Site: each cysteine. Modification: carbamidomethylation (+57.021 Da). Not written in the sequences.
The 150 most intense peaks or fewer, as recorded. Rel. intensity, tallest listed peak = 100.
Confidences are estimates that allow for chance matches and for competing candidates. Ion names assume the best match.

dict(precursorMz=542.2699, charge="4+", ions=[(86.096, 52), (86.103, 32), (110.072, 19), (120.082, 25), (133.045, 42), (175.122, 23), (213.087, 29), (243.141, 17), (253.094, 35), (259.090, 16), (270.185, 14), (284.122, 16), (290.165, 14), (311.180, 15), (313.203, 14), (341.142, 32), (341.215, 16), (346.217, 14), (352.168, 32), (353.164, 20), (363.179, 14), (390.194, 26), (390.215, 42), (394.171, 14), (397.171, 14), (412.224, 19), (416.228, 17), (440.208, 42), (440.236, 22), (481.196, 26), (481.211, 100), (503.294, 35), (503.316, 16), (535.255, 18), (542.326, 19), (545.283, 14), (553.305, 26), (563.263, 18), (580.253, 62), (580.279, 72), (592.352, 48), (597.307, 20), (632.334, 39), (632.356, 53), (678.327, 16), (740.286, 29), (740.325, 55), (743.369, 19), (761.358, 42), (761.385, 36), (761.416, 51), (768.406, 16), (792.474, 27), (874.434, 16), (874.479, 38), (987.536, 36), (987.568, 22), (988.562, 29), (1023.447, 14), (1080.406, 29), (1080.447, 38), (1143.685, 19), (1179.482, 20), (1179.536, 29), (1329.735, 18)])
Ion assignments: 175.122: y1; 390.215: y3; 503.294: y4; 632.334: y5; 761.385: y6; 874.479: y7; 987.536: y8; 1329.735: y12; 253.094: b2; 352.168: b3; 481.211: b4; 580.279: b5; 740.325: b6; 1023.447: b9; 1080.447: b10; 1179.536: b11; 243.141: y4-H2O(2+); 743.369: y6-H2O; 270.185: internal GVI; 553.305: internal PDAGVI; 86.096: imm L/I; 110.072: imm H; 133.045: imm C(cam)
Ranked matches:
- DHVEVCPDAGVIIEELSQR | very strong
Modifications: only the fixed ones
Elemental formula: C91H148N26O33S
Matched intensity: 45%
Species: Homo sapiens

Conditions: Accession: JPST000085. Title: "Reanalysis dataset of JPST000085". Organism(s): Homo sapiens. Conditions of this sample: strain: 585A1 induced pluripotent stem cell line; material: cells. The sample was digested using trypsin. Instrument: TripleTOF 5600.